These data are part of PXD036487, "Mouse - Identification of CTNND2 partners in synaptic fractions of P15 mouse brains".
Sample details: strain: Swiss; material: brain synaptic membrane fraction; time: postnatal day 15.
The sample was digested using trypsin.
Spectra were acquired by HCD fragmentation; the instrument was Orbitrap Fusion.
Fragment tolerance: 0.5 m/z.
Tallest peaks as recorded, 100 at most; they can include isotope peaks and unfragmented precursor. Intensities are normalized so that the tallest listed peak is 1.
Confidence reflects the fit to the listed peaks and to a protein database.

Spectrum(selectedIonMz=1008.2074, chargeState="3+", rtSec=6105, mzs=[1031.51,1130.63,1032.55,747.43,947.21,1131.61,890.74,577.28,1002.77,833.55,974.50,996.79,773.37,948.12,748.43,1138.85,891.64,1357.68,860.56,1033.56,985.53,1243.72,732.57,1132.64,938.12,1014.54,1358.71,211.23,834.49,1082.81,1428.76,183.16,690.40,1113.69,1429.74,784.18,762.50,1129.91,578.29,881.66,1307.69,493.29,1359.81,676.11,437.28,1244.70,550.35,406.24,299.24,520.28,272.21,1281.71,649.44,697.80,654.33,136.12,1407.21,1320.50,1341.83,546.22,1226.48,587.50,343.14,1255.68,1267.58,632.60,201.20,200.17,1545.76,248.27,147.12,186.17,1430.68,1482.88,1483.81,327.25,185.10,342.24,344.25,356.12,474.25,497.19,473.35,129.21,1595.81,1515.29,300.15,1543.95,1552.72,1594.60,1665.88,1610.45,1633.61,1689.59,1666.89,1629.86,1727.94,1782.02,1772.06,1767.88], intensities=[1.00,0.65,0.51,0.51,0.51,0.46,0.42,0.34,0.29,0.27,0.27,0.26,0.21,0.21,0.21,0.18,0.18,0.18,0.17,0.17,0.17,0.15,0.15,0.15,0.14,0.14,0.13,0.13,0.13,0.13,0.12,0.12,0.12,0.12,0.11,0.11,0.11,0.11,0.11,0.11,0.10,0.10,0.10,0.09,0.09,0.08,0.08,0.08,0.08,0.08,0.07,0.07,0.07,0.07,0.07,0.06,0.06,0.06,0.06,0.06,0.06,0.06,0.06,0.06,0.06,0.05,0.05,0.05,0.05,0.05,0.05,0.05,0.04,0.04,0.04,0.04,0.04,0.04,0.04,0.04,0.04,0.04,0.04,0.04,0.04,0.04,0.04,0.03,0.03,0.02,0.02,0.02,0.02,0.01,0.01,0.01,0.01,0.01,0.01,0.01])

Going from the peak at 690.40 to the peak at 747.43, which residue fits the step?
Measured gap 57.03 versus residue mass 57.02: a match to glycine (G).

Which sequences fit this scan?
LPPNKLVSDDLDSSLANLVGNLGIGNGTTK
Reliability: very strong
Alternatives: none

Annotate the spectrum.
147.12 y1
183.16 a2
211.23 b2
248.27 y2
406.24 y4
520.28 y5
550.35 b5
577.28 y6
578.29 y6 isotope
654.33 b12++
690.40 y7
697.80 b13++
747.43 y8
748.43 y8 isotope
762.50 b7
833.55 b16++
860.56 y9
881.66 b17-H2O++
890.74 b17++
938.12 b18-H2O++ or y28+++
947.21 b18++
974.50 y10
996.79 b19++
1014.54 y11-NH3
1031.51 y11
1032.55 y11 isotope
1130.63 y12
1131.61 y12 isotope
1138.85 b22++
1243.72 y13
1244.70 y13 isotope
1307.69 b12
1357.68 y14
1358.71 y14 isotope
1407.21 y28++
1428.76 y15
1429.74 y15 isotope
1665.88 b16
1666.89 b16 isotope

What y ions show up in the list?
y1, y2, y4, y5, y6, y7, y8, y9, y10, y11, y12, y13, y14, y15 and y28.

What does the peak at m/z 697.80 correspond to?
m/z: 697.80 | Ion: b13++ | Description: the first 13 residues (LPPNKLVSDDLDS), charge 2+

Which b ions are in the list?
b2, b5, b7, b12, b13, b16, b17, b18, b19 and b22.